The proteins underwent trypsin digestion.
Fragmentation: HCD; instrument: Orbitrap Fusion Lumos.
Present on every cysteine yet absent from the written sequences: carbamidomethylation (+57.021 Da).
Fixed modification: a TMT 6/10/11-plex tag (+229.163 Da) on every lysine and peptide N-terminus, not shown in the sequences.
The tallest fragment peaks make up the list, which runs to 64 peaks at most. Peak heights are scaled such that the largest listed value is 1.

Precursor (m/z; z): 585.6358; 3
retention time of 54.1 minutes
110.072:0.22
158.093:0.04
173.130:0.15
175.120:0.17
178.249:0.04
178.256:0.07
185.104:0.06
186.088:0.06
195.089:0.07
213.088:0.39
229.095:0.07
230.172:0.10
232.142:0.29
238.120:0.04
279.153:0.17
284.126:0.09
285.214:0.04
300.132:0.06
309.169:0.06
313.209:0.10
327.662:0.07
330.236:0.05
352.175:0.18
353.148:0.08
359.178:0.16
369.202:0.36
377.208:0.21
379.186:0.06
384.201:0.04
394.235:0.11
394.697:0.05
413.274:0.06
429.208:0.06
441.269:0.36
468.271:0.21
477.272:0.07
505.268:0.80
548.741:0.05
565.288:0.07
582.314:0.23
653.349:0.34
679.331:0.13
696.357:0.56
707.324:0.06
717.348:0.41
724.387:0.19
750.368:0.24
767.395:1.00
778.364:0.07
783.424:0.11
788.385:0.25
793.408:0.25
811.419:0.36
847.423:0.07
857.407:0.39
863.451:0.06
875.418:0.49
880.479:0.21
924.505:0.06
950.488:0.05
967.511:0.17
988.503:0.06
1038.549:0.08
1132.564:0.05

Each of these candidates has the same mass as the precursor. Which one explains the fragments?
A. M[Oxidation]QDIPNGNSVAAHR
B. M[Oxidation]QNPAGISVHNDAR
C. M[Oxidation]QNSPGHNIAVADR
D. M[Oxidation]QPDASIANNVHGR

D
For the b and y ions, the match counts are 4 for A, 4 for B, 3 for C and 18 for D.

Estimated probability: 0.99
Peak labels: 767.395 is y7; 505.268 is b2; 696.357 is y6; 875.418 is b6; 717.348 is b4; 213.088 is internal PD; 857.407 is b6-H2O; 369.202 is y3; 811.419 is b6-CH4SO; 441.269 is b2-CH4SO; 653.349 is b4-CH4SO; 232.142 is y2; 788.385 is b5; 750.368 is y7-NH3; 582.314 is y5; 110.072 is immonium H; 880.479 is y8; 377.208 is b1; 468.271 is y4; 724.387 is b5-CH4SO; 352.175 is y3-NH3; 967.511 is y9; 175.120 is y1; 679.331 is y6-NH3; 230.172 is whole tag; 284.126 is internal PDA; 1038.549 is y10; 847.423 is a6; 195.089 is internal HG; 477.272 is a2; 565.288 is y5-NH3; 229.095 is internal NN; 988.503 is b7; 300.132 is internal ANN; 863.451 is y8-NH3; 186.088 is internal AN; 924.505 is b7-CH4SO; 185.104 is y3^2; 950.488 is y9-NH3; 384.201 is y7^2; 158.093 is y1-NH3